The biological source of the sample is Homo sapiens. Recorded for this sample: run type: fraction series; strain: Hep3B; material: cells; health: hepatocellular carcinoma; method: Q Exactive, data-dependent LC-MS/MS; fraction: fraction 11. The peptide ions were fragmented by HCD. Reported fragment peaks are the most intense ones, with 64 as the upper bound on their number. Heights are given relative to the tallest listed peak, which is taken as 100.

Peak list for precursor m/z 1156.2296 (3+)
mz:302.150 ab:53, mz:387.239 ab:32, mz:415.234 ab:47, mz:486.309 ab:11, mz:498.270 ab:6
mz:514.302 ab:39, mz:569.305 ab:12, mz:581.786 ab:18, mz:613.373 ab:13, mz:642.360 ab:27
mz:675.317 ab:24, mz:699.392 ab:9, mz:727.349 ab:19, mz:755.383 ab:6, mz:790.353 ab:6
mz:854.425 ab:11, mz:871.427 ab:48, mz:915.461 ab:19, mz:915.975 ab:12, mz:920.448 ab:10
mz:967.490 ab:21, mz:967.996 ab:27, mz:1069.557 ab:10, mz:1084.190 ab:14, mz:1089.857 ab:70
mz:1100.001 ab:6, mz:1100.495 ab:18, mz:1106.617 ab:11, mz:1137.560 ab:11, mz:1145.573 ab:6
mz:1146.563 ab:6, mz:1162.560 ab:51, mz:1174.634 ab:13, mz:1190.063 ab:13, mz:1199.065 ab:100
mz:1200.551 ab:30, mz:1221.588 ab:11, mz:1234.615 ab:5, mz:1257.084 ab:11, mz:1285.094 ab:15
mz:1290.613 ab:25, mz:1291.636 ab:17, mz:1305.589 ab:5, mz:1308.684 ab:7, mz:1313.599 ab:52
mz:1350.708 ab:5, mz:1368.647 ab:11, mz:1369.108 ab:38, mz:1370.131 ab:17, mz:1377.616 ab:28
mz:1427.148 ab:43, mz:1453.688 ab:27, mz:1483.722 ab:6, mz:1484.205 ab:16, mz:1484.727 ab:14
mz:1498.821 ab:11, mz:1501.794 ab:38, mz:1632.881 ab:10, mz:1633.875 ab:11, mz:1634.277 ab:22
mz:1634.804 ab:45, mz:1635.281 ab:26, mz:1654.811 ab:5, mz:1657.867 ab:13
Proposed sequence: VVPGFIVQGGDPTGTGSGGESIYGAPFKDEFHSR at M+1
Certainty: probable
Other contenders: none found
Mods: none
Formula: C155H229N41O50
Cleavages seen: 14 of 33
Protein match: Spliceosome-associated protein CWC27 homolog (CWC27, Q6UX04)
Residues: 57-90
Observed mass: 3465.667 Da (M+1 peak)
Stretches of unproven order: P3-F5, G10-D11, P12-T13, G14-G18, G19-I22, G24-A25, P26-K28, E30-R34
Fragment ions:
mz:302.150 ab:53 [PGF internal], mz:387.239 ab:32 [?], mz:415.234 ab:47 [PGFI internal], mz:486.309 ab:11 [?], mz:498.270 ab:6 [?]
mz:514.302 ab:39 [PGFIV internal], mz:569.305 ab:12 [?], mz:581.786 ab:18 [y9++], mz:613.373 ab:13 [b6], mz:642.360 ab:27 [PGFIVQ internal]
mz:675.317 ab:24 [y5], mz:699.392 ab:9 [?], mz:727.349 ab:19 [y12++], mz:755.383 ab:6 [?], mz:790.353 ab:6 [y6]
mz:854.425 ab:11 [?], mz:871.427 ab:48 [?], mz:915.461 ab:19 [?], mz:915.975 ab:12 [?], mz:920.448 ab:10 [y16++]
mz:967.490 ab:21 [?], mz:967.996 ab:27 [?], mz:1069.557 ab:10 [b11], mz:1084.190 ab:14 [?], mz:1089.857 ab:70 [y32+++]
mz:1100.001 ab:6 [y21++], mz:1100.495 ab:18 [y21++ isotope], mz:1106.617 ab:11 [?], mz:1137.560 ab:11 [?], mz:1145.573 ab:6 [?]
mz:1146.563 ab:6 [?], mz:1162.560 ab:51 [y9], mz:1174.634 ab:13 [?], mz:1190.063 ab:13 [y23-H2O++], mz:1199.065 ab:100 [y23++]
mz:1200.551 ab:30 [?], mz:1221.588 ab:11 [?], mz:1234.615 ab:5 [?], mz:1257.084 ab:11 [?], mz:1285.094 ab:15 [y25++]
mz:1290.613 ab:25 [y11], mz:1291.636 ab:17 [?], mz:1305.589 ab:5 [?], mz:1308.684 ab:7 [?], mz:1313.599 ab:52 [y26++]
mz:1350.708 ab:5 [?], mz:1368.647 ab:11 [?], mz:1369.108 ab:38 [y27-NH3++], mz:1370.131 ab:17 [?], mz:1377.616 ab:28 [y27++]
mz:1427.148 ab:43 [y28++], mz:1453.688 ab:27 [y12], mz:1483.722 ab:6 [y29++], mz:1484.205 ab:16 [?], mz:1484.727 ab:14 [?]
mz:1498.821 ab:11 [?], mz:1501.794 ab:38 [?], mz:1632.881 ab:10 [?], mz:1633.875 ab:11 [?], mz:1634.277 ab:22 [y32++]
mz:1634.804 ab:45 [?], mz:1635.281 ab:26 [?], mz:1654.811 ab:5 [?], mz:1657.867 ab:13 [?]